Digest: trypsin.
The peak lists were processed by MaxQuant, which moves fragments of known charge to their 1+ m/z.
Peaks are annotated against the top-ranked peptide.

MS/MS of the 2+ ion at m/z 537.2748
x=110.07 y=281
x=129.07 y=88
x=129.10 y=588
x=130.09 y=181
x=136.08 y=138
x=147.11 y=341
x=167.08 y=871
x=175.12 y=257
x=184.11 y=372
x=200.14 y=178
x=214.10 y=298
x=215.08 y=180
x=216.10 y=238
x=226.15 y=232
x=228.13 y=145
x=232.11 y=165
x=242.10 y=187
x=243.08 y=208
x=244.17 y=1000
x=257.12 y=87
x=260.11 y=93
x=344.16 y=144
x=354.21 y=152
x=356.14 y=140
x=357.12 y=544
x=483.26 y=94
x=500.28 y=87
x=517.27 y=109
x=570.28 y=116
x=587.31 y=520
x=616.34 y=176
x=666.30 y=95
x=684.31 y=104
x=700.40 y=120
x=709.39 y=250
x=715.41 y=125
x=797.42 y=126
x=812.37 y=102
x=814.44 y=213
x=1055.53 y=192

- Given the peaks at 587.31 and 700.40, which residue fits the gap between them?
  The distance between the peaks is 113.09, which fits the residue mass of leucine or isoleucine (L/I), 113.08.

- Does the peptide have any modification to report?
  None.

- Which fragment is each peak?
  y1-18 129.10, y1-17 130.09, y1 147.11, internal-NL-28 200.14, internal-SQ 216.10, y2-18 226.15, internal-NL 228.13, a2 232.11, b2-18 242.10, b2-17 243.08, y2 244.17, internal-QQ 257.12, b2 260.11, internal-SQQ 344.16, y3-18 354.21, b3-18 356.14, b3-17 357.12, y4-17 483.26, y4 500.28, y5-17 570.28, y5 587.31, b6-18 684.31, y6 700.40, y7-17 797.42, b7-18 812.37, y7 814.44

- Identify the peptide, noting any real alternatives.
  1. QMNLSQQPK (99%)

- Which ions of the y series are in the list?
  y1, y2, y4, y5, y6 and y7.

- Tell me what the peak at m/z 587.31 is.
  The ion y5 accounts for m/z 587.31: the last 5 residues (SQQPK), charge 1+.

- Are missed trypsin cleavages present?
  None were missed.

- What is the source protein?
  non-specific serine/threonine protein kinase (LOC118262202, A0A9R0CU19, Spodoptera frugiperda), residues 345 to 353; it is shared, with other genes numbering 2.